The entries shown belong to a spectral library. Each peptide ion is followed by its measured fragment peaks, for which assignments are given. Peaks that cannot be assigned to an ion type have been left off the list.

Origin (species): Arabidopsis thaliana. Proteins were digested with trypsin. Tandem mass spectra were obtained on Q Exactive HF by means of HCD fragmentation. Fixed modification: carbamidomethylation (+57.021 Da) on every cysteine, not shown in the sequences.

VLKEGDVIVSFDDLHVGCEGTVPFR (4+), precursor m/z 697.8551
<pre>
(120.081,100.0) (immonium F)
(169.097,4.1) (internal VS-H2O)
(175.119,17.1) (y1)
(187.107,6.1) (internal VS)
(201.123,6.1) (internal TV)
(207.113,13.6) (internal SF-CO)
(235.108,4.1) (internal SF)
(237.134,4.5) (internal HV)
(402.216,4.6) (y3-NH3)
(419.239,24.5) (y3)
(481.203,4.6) (internal DDLH)
(518.308,4.9) (y4)
(629.808,14.9) (y11++)
(642.348,20.2) (b6)
(676.373,6.7) (y6)
(686.340,4.7) (y12++)
(741.414,28.2) (b7)
(854.501,6.5) (b8)
(874.901,4.7) (y15++)
(918.421,14.2) (y16++)
(1022.472,47.3) (y9)
(1121.535,23.9) (y10)
</pre>
Est. probability: 99%

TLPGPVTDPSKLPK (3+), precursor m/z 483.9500
<pre>
(127.087,10.6) (internal PG-CO)
(129.102,19.5) (y1-H2O)
(130.086,3.0) (y1-NH3)
(147.113,8.5) (y1)
(155.082,20.3) (internal PG)
(187.144,100.0) (a2)
(197.128,7.9) (b2-H2O)
(215.139,15.8) (b2)
(217.082,2.6) (internal TD)
(226.155,17.2) (y2-H2O)
(244.166,33.3) (y2)
(252.135,3.1) (internal PGP)
(268.166,1.6) (internal LPG)
(313.186,11.3) (internal PSK)
(326.212,3.2) (y6-H2O++)
(335.219,14.3) (y6++)
(351.204,7.8) (b4-H2O)
(357.251,5.9) (y3)
(413.202,10.5) (internal PVTD)
(426.271,13.2) (internal PSKL)
(492.792,1.8) (y9++)
(541.315,10.8) (y10++)
(567.277,12.3) (internal PGPVTD)
(569.831,7.6) (y11++)
(572.376,2.7) (y5)
(669.431,31.2) (y6)
(784.454,5.0) (y7)
(885.499,11.5) (y8)
</pre>
Est. probability: 99%

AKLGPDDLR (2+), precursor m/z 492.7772
<pre>
(175.118,57.9) (y1)
(200.139,18.7) (b2)
(288.203,100.0) (y2)
(295.214,11.7) (b3-H2O)
(313.223,11.6) (b3)
(403.233,9.2) (y3)
(615.314,10.3) (y5)
(672.330,70.5) (y6)
(785.413,72.2) (y7)
</pre>
Est. probability: 99%